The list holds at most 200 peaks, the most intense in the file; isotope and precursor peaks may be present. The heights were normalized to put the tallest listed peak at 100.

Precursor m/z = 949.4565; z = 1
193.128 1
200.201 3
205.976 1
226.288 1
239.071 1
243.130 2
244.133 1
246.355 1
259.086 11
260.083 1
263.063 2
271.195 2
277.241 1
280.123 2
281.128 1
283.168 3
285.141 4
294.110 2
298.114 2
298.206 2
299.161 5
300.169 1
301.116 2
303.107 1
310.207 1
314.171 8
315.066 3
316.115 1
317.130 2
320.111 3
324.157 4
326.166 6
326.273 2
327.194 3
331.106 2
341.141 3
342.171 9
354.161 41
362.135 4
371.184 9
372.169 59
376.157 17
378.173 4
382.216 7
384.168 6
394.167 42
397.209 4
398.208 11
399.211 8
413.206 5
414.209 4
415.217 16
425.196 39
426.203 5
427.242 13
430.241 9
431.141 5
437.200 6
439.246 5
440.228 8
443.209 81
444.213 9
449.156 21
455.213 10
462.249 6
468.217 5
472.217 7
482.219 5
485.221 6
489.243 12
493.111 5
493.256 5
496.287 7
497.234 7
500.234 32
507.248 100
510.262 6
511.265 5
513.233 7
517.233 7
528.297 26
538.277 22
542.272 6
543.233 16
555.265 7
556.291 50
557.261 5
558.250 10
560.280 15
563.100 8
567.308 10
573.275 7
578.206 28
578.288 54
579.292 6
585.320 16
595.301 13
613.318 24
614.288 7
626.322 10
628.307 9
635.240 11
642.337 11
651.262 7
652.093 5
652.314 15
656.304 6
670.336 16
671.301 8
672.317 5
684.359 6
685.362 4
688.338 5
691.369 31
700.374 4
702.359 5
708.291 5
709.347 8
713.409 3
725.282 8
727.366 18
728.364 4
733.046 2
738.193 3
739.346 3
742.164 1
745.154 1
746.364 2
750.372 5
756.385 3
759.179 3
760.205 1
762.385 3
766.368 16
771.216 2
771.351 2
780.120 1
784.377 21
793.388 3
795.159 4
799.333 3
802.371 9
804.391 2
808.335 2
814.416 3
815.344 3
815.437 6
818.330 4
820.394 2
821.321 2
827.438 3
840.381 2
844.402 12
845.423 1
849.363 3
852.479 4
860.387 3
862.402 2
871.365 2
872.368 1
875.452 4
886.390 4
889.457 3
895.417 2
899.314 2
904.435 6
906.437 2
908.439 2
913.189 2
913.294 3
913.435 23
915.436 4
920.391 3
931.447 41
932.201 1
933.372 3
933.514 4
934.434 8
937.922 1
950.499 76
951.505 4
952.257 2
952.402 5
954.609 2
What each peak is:
280.123	y3
394.167	y5
507.248	y6
578.288	y7
691.369	y8
820.394	y9
259.086	b2
372.169	b3
443.209	b4
556.291	b5
613.318	b6
670.336	b7
727.366	b8
784.377	b9
538.277	b5-18
595.301	b6-18
652.314	b7-18
709.347	b8-18
766.368	b9-18
415.217	a4
528.297	a5
585.320	a6
642.337	a7
756.385	a9
931.447	precursor-18
243.130	int(EI)
298.206	int(IAL)
314.171	int(EIA)
281.128	y3 M+1
444.213	b4 M+1
579.292	y7 M+1
728.364	b8 M+1
Plausible peptides:
1. EEIALGGGGF - 0.99
Mods: none | Calculated monoisotopic mass: 948.4553 Da | Mass error: -6.4 ppm | Backbone bonds with an ion: 9 of 9 | Source protein: Protein KHNYN (KHNYN, O15037) | Order not shown by the fragments: none

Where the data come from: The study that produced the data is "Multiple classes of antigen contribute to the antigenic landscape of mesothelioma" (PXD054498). Species sampled: Homo sapiens. Experimental condition: material: pleural effusion cells; clinical group: epithelioid malignant pleural mesothelioma; extract: HLA class I peptides (W6/32 immunoprecipitation). The peptides were not produced by a protease digestion step. Acquired on Bruker Daltonics timsTOF series.